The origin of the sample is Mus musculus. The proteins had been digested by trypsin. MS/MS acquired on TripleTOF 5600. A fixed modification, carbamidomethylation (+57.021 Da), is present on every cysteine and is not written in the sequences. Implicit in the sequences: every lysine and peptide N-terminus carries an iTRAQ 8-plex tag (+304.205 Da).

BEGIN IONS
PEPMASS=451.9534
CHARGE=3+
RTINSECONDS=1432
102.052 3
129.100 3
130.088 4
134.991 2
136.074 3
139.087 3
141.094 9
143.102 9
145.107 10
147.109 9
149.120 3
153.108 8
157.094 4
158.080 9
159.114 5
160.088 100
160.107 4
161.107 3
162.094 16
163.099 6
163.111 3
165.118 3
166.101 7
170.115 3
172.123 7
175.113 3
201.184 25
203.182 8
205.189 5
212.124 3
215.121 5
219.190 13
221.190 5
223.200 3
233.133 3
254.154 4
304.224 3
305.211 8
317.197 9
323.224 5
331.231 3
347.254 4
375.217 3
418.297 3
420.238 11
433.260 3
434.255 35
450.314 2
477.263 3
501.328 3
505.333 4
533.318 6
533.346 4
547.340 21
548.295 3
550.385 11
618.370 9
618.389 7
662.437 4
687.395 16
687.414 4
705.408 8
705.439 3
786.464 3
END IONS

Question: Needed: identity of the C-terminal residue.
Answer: Lysine, symbol K.

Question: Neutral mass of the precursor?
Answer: Mass (neutral) 1352.838 Da, computed as (m/z − 1.00728) × 3.

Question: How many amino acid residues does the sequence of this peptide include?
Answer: 7 residues in total.

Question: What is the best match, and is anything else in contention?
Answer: EIASVVK (prob. 95%)

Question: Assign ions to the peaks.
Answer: 550.385 [y2 +VK], 434.255 [b1 +E], 547.340 [b2 +I], 618.370 [b3 +A], 705.408 [b4 +S], 687.395 [b4-H2O], 786.464 [b5-H2O], 305.211 [intact tag]

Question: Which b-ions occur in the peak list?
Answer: b1, b2, b3 and b4.

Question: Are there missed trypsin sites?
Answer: No, none.

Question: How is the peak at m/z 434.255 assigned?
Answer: The ion b1 accounts for m/z 434.255: the first residue (E), charge 1+.